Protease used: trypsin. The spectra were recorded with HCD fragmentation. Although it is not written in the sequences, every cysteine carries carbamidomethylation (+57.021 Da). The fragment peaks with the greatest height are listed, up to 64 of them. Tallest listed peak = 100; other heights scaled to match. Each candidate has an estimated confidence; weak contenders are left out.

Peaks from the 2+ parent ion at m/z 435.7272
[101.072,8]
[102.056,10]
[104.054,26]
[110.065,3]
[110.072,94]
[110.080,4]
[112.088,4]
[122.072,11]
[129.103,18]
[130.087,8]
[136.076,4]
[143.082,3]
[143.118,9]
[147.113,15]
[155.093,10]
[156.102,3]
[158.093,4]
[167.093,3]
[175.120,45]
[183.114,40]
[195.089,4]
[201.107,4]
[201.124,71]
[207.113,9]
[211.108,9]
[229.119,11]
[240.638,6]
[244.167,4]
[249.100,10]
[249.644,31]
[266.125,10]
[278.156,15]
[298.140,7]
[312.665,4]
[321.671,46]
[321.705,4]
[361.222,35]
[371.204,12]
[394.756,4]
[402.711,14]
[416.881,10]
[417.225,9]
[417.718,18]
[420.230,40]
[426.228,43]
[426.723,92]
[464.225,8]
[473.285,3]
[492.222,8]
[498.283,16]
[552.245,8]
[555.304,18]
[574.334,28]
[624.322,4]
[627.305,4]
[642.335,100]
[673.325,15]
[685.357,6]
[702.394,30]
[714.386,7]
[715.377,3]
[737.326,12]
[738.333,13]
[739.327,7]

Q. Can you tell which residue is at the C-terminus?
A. Arginine (R)

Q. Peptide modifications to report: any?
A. None.

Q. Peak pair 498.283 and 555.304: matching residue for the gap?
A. The residue matching the gap of 57.021 is glycine (G), residue mass 57.021.

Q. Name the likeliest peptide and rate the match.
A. EVSGHSVR, firm, 99%

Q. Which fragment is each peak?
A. 102.06 a1 | 110.07 H immonium | 112.09 R-17 immonium | 158.09 y1-17 | 167.09 GH-28 internal | 175.12 y1 | 195.09 GH internal | 201.12 a2 | 211.11 b2-18 | 229.12 b2 | 240.64 y4-18^2+ | 249.64 y4^2+ | 278.16 y5^2+ | 298.14 b3-18 | 312.67 y6-18^2+ | 321.67 y6^2+ | 361.22 y3 | 371.20 y7^2+ | 426.72 prec-18^2+ | 492.22 b5-18 | 498.28 y4 | 555.30 y5 | 624.32 y6-18 | 642.34 y6

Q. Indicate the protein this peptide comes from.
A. SAFB-like transcription modulator (SLTM, Q9NWH9), residues 907 to 914.

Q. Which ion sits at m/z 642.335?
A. m/z 642.335 = y6; the last 6 residues (SGHSVR), charge 1+.

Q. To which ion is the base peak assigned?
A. That's y6 at m/z 642.335, in other words the last 6 residues (SGHSVR), charge 1+.

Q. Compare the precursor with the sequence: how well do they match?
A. Compared with the calculated m/z (435.7250), the error amounts to +5.0 ppm.